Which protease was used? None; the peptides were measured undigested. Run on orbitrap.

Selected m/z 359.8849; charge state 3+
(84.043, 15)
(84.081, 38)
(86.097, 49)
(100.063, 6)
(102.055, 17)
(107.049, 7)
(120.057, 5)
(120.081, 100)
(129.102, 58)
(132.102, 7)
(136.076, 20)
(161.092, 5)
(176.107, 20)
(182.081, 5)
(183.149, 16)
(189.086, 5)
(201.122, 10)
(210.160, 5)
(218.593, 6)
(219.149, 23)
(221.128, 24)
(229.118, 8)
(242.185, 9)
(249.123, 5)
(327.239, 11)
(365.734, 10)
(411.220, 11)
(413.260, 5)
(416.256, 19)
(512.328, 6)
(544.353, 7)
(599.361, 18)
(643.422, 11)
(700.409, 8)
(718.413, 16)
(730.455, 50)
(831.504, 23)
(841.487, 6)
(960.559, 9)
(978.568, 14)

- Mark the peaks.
  y1 132.102
y4 544.353
y5 643.422
y6 730.455
y6 2+ 365.734
y7 831.504
y7 2+ 416.256
y8 978.568
y2-H2O 242.185
y8-H2O 960.559
a2 219.149
internal-TS-CO 161.092
internal-TS 189.086
internal-FT-CO 221.128
internal-FT 249.123
internal-RQK 413.260
internal-VRQK 512.328
imm Q-NH3 84.043
imm K-NH3 84.081
imm L/I 86.097
imm F 120.081

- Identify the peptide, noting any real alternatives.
  VFTSVRQKI - almost certain

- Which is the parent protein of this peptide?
  SWI/SNF-related matrix-associated actin-dependent regulator of chromatin subfamily A member 4 (SMARCA4, P51532), residues 1556 to 1564.

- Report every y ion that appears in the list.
  y1, y4, y5, y6, y7 and y8.